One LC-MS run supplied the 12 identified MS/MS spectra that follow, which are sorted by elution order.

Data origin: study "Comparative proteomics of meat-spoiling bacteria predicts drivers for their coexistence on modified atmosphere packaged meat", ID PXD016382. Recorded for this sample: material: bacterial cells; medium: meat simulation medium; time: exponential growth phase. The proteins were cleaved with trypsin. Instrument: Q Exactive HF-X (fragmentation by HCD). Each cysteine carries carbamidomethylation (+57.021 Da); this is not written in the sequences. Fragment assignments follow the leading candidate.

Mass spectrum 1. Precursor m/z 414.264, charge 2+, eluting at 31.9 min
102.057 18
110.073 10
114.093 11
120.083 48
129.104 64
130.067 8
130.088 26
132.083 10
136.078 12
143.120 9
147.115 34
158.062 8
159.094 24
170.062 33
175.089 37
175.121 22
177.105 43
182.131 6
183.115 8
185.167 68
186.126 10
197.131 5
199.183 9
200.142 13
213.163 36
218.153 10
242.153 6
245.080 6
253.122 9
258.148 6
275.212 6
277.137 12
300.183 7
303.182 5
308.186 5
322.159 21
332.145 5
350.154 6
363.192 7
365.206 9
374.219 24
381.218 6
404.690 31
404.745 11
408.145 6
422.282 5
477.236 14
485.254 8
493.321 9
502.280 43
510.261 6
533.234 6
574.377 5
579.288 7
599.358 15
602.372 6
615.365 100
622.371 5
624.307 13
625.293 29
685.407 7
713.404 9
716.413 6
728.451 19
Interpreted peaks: 175.12 is y1, 185.17 is a2, 213.16 is b2, 303.18 is y2, 308.19 is y5++, 374.22 is y3, 485.25 is y4-NH3, 502.28 is y4, 615.37 is y5, 728.45 is y6
Call: VLLQAQR
How sure: 99%
Molecular formula: C36H66N12O10
Calculated mass: 826.5025 Da
Observed mass: 826.513 Da
Residues the ladder does not order: none

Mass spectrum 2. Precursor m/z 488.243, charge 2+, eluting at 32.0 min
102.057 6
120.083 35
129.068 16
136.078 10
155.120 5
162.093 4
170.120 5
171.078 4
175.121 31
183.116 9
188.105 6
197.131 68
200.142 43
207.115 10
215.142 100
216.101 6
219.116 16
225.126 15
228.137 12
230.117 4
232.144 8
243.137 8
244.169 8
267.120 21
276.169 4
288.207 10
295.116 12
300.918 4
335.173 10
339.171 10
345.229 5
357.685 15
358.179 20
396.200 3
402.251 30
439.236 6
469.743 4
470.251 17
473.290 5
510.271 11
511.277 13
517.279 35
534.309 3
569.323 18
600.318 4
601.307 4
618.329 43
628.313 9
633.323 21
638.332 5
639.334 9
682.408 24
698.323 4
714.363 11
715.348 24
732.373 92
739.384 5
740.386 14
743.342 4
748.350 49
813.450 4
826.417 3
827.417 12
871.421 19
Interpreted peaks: 175.12 is y1, 200.14 is a2, 228.14 is b2, 232.14 is y2, 345.23 is y3, 473.29 is y4, 633.32 is y5, 748.35 is y6
Call: NLDCQLGR
How sure: 99%
Molecular formula: C38H66N14O14S
Calculated mass: 974.4604 Da
Observed mass: 974.471 Da
Residues the ladder does not order: N1-L2
Probably mixed in: FSTQAYTR, charge 2, m/z 487.25; its peaks: 276.17 is y2, 439.24 is y3, 510.27 is y4, 638.33 is y5, 698.32 is b6, 739.38 is y6, 826.42 is y7

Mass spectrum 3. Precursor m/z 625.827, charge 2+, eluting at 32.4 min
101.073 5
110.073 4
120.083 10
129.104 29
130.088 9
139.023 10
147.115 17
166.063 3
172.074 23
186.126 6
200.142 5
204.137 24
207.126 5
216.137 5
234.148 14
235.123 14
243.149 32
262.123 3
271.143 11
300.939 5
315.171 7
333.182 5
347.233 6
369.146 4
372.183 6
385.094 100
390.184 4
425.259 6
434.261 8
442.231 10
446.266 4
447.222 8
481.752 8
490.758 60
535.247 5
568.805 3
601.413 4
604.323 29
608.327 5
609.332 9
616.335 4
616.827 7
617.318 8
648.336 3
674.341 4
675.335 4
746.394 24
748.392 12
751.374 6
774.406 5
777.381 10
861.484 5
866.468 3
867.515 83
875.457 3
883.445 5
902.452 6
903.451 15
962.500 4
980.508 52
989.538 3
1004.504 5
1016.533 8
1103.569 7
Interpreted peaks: 101.07 is imm. Q, 120.08 is imm. F, 129.10 is y1-H2O, 130.09 is y1-NH3, 147.12 is y1, 262.12 is b2, 390.18 is b3, 616.83 is precursor-H2O++, 617.32 is precursor-NH3++, 748.39 is y7, 861.48 is y8, 989.54 is y9, 1103.57 is y10
Call: FNQIAQSSEVK
How sure: 90%
Molecular formula: C54H87N15O19
Calculated mass: 1249.6303 Da
Observed mass: 1249.639 Da
Residues the ladder does not order: A5-V10

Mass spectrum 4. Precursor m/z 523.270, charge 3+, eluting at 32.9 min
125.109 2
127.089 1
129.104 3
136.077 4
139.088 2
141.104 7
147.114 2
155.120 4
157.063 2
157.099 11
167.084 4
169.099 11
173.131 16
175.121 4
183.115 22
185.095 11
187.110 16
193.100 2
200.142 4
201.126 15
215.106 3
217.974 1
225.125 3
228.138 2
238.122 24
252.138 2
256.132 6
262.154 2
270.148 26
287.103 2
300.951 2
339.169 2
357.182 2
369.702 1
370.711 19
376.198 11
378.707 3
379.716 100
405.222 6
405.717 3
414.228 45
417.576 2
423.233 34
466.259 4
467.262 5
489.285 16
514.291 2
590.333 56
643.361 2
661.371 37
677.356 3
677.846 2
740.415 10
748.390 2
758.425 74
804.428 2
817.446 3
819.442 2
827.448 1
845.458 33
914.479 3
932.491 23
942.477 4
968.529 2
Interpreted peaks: 175.12 is y1, 187.11 is a2, 215.11 is b2, 370.71 is y6++, 643.36 is y5, 677.36 is y12++, 740.42 is y6, 968.53 is y8
Call: DVNGDVEVPKNPER
How sure: 90%
Molecular formula: C65H106N20O25
Calculated mass: 1566.7638 Da
Observed mass: 1566.788 Da
Residues the ladder does not order: D1-V2, N3-V6, E7-V8, K10-E13
Probably mixed in: LSSPATLNSR, charge 2, m/z 523.29; its peaks: 201.13 is b2, 262.15 is y2, 376.20 is y3, 489.29 is y4, 590.33 is y5, 661.37 is y6, 758.43 is y7, 845.46 is y8, 932.49 is y9

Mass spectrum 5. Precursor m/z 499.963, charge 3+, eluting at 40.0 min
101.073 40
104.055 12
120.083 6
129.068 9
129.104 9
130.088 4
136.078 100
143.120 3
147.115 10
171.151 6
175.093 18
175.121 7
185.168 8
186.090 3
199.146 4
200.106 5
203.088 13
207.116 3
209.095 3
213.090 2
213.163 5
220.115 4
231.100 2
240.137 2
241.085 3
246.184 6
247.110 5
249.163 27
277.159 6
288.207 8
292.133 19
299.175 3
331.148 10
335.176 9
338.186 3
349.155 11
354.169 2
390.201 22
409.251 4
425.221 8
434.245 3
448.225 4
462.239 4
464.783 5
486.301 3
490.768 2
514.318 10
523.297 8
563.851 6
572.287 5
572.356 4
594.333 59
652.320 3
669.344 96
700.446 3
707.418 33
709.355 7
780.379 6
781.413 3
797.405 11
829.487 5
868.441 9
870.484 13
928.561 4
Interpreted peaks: 101.07 is imm. Q, 129.10 is y1-H2O, 130.09 is y1-NH3, 147.12 is y1, 231.10 is a2, 241.09 is b2-H2O, 354.17 is b3-H2O, 464.78 is y8++, 514.32 is y9++, 563.85 is y10++, 572.36 is y5, 700.45 is y6, 829.49 is y7, 928.56 is y8
Call: EEIVVVEKPSQLK
How sure: 90%
Molecular formula: C67H116N16O22
Calculated mass: 1496.8450 Da
Observed mass: 1496.867 Da
Residues the ladder does not order: E1-I3, P9-L12
Probably mixed in: MAQPFSYR, charge 2, m/z 500.24; its peaks: 175.12 is y1, 203.09 is b2, 331.15 is b3, 338.19 is y2, 425.22 is y3, 572.29 is y4, 669.34 is y5, 797.41 is y6, 868.44 is y7

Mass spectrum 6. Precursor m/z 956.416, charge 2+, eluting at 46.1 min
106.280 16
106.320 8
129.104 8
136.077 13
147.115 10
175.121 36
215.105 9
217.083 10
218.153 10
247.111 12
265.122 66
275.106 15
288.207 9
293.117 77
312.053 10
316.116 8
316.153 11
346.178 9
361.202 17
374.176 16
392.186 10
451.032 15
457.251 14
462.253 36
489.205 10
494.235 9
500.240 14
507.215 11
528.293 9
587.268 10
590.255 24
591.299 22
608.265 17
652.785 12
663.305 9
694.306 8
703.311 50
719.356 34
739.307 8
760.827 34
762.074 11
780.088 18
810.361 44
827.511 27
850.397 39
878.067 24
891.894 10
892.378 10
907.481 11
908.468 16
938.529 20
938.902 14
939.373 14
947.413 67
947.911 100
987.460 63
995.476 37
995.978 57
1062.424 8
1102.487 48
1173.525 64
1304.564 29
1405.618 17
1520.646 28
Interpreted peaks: 136.08 is imm. Y, 175.12 is y1, 215.11 is internal VD, 217.08 is internal DT, 265.12 is a2, 275.11 is b2-H2O, 293.12 is b2, 316.15 is internal VDT, 361.20 is y2, 374.18 is b3-H2O, 392.19 is b3, 462.25 is y3, 489.21 is b4-H2O, 494.24 is y7++, 507.22 is b4, 587.27 is y9++, 590.26 is b5-H2O, 591.30 is y4, 608.27 is b5, 652.79 is y10++, 694.31 is y11-H2O++, 703.31 is y11++, 719.36 is y5, 739.31 is b6, 760.83 is y12++, 810.36 is y13++, 850.40 is y6, 891.89 is y14++, 947.41 is precursor-H2O++, 947.91 is precursor-NH3++, 987.46 is y7, 1062.42 is b9, 1102.49 is y8, 1173.53 is y9, 1304.56 is y10, 1405.62 is y11, 1520.65 is y12
Call: EYVDTMADHMQETWR
How sure: 99%
Molecular formula: C81H118N22O28S2
Calculated mass: 1910.7927 Da
Observed mass: 1910.817 Da
Residues the ladder does not order: none

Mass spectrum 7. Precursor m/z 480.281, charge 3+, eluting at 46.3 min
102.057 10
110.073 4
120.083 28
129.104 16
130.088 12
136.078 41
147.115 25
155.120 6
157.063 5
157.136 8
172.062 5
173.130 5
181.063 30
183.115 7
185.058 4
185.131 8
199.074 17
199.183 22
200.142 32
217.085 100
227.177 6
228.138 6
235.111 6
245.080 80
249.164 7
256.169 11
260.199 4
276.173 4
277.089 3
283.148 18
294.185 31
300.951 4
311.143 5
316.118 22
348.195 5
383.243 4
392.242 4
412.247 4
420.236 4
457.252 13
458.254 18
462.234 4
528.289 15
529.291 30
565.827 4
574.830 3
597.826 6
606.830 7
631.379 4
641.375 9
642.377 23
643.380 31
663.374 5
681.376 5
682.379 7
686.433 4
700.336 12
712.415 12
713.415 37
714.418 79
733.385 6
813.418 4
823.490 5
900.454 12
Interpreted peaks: 102.06 is imm. E, 110.07 is imm. H, 129.10 is y1-H2O, 130.09 is y1-NH3, 147.12 is y1, 199.18 is a2, 227.18 is b2, 260.20 is y2, 412.25 is y7++, 574.83 is y10-CH4SO++, 597.83 is y10-H2O++, 606.83 is y10++, 663.37 is y11++, 686.43 is y6, 823.49 is y7
Call: LLEM(ox)IHAQNLLK
How sure: 90%
Molecular formula: C64H111N17O18S
Calculated mass: 1437.8014 Da
Observed mass: 1437.821 Da
Residues the ladder does not order: E3-I5, A7-L10
Probably mixed in: DEALAYFK, charge 2, m/z 478.75; its peaks: 245.08 is b2, 294.19 is y2, 316.12 is b3, 457.25 is y3, 528.29 is y4, 641.38 is y5, 712.42 is y6

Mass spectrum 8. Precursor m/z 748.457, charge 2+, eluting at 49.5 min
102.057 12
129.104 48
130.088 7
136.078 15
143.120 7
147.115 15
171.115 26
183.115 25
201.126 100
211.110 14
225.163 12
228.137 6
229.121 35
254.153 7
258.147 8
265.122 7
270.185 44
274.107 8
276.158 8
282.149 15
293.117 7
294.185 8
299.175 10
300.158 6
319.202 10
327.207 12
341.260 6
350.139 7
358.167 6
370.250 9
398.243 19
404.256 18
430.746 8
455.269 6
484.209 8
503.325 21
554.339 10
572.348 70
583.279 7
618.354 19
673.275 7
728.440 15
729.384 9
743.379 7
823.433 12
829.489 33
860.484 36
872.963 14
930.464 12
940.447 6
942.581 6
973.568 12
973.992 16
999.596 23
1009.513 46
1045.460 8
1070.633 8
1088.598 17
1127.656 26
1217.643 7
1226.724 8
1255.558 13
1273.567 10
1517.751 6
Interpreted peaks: 129.10 is y1-H2O, 130.09 is y1-NH3, 143.12 is a2, 147.12 is y1, 171.12 is b2, 201.13 is y2-NH3, 228.14 is internal VGA, 254.15 is internal GVP, 258.15 is internal TGV, 270.19 is b3, 299.18 is internal GAGI, 319.20 is y3, 327.21 is internal AVVG, 554.34 is b7, 572.35 is y6, 728.44 is y8, 829.49 is y9, 942.58 is y10, 999.60 is y11, 1070.63 is y12, 1127.66 is y13, 1226.72 is y14
Call: VAVVGAGITGVPGVTAK
How sure: 99%
Molecular formula: C67H118N18O20
Calculated mass: 1494.8770 Da
Observed mass: 1494.899 Da
Residues the ladder does not order: V1-A2, G10-V11, P12-V14, T15-A16

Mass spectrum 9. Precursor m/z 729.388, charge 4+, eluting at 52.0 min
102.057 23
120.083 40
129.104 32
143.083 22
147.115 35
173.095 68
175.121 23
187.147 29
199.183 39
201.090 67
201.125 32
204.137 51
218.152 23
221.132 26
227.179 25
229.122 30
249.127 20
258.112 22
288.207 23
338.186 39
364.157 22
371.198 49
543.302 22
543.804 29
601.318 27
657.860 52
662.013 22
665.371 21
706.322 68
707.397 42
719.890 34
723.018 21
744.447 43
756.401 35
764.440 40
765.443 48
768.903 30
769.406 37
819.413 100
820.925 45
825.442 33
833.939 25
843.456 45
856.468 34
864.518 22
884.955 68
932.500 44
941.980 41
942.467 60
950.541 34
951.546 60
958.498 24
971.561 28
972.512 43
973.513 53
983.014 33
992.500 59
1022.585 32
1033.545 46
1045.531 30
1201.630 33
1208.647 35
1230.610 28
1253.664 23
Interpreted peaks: 102.06 is imm. E, 129.10 is y1-H2O, 147.12 is y1, 201.13 is y2-NH3, 218.15 is y2, 371.20 is internal EQI, 706.32 is y6, 756.40 is b13++, 819.41 is y7, 820.93 is b14++, 856.47 is b7, 884.96 is b15++, 932.50 is y8, 983.01 is b17-H2O++, 1033.55 is y9, 1253.66 is y22-NH3++
Call: YIDHTLLKPEATEEQITILCQEAAK
How sure: 90%
Molecular formula: C128H208N32O43S
Calculated mass: 2913.4794 Da
Observed mass: 2913.523 Da
Residues the ladder does not order: Y1-L7, K8-E13, C20-A23
Probably mixed in: FTDAASVVIVDYR, charge 2, m/z 728.39; its peaks: 175.12 is y1, 249.13 is b2, 338.19 is y2, 364.16 is b3, 665.37 is y5, 764.44 is y6, 950.54 is y8

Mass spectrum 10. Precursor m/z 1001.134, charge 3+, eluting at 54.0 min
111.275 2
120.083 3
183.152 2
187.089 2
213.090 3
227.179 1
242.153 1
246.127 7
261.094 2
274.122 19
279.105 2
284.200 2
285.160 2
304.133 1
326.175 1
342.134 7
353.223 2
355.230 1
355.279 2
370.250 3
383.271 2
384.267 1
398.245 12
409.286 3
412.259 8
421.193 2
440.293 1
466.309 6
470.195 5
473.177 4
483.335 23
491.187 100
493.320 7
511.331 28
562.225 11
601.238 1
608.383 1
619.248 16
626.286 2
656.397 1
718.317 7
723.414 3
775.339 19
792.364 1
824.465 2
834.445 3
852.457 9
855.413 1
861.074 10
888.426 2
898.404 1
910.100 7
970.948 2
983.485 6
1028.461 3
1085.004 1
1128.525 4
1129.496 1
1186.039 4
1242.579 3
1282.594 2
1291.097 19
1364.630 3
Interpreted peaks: 120.08 is imm. F, 246.13 is a2, 274.12 is b2, 421.19 is b3, 656.40 is y5, 792.36 is y13++, 861.07 is y22+++, 910.10 is y23+++, 970.95 is y16++, 1028.46 is y17++, 1085.00 is y18++, 1128.53 is y19++, 1186.04 is y20++, 1242.58 is y21++, 1282.59 is y22-NH3++, 1291.10 is y22++, 1364.63 is y23++
Call: SWFPIDSIDEEVSHSNEEEDEVPRR
How sure: 90%
Molecular formula: C128H189N35O49
Calculated mass: 3000.3373 Da
Observed mass: 3000.380 Da
Residues the ladder does not order: S1-W2, E10-V12, S13-D20, E21-R25

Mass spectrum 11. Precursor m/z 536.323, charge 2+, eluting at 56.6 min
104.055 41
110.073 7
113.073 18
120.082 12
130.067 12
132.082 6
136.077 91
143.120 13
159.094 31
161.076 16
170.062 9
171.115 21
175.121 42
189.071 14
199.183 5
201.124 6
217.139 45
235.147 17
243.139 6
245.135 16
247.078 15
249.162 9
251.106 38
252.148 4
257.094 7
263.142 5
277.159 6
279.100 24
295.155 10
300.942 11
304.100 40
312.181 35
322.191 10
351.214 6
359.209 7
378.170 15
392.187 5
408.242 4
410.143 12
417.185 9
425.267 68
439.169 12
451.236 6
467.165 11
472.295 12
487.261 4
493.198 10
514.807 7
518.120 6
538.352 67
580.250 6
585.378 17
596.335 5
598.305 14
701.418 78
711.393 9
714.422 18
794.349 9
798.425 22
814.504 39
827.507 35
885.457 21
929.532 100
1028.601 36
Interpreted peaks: 104.06 is imm. M, 175.12 is y1, 217.14 is a2, 245.14 is b2, 359.21 is y3, 472.30 is y4, 487.26 is b4, 585.38 is y5, 714.42 is y6, 827.51 is y7
Call: MILEILSPR
How sure: 99%
Molecular formula: C48H86N12O13S
Calculated mass: 1070.6158 Da
Observed mass: 1070.631 Da
Residues the ladder does not order: M1-I2, S7-P8
Probably mixed in: WSSLFEFR, charge 2, m/z 536.27; its peaks: 322.19 is y2, 451.24 is y3, 598.31 is y4, 711.39 is y5, 798.43 is y6, 885.46 is y7

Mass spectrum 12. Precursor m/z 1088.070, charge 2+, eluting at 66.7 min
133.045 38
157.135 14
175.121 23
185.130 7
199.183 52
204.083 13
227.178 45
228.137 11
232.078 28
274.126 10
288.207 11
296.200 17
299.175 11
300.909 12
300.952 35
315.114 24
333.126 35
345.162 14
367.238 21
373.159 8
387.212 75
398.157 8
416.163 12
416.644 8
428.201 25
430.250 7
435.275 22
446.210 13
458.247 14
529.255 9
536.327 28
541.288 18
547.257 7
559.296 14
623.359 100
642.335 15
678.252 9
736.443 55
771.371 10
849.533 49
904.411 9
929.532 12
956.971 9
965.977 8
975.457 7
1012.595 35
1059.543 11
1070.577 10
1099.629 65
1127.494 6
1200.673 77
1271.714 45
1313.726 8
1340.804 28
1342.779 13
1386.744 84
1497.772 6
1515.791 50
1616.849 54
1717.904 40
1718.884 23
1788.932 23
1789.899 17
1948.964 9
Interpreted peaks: 133.05 is imm. C(cam), 175.12 is y1, 199.18 is a2, 204.08 is internal CA-CO, 227.18 is b2, 232.08 is internal CA, 274.13 is internal IC, 288.21 is y2, 315.11 is internal CAT-H2O, 333.13 is internal CAT, 345.16 is internal ICA, 387.21 is b3, 435.28 is y3, 446.21 is internal ICAT, 458.25 is b4, 536.33 is y4, 541.29 is b5-H2O, 559.30 is b5, 623.36 is y5, 642.34 is b6-H2O, 736.44 is y6, 771.37 is b7-H2O, 849.53 is y7, 904.41 is b8, 965.98 is y17-H2O++, 975.46 is b9, 1012.60 is y8, 1099.63 is y9, 1200.67 is y10, 1271.71 is y11, 1386.74 is y12, 1497.77 is y13-H2O, 1515.79 is y13, 1616.85 is y14, 1717.90 is y15, 1788.93 is y16, 1948.96 is y17
Call: IICATTEDATSYLLSTFIR
How sure: 99%
Molecular formula: C96H155N23O32S
Calculated mass: 2174.0929 Da
Observed mass: 2174.125 Da
Residues the ladder does not order: none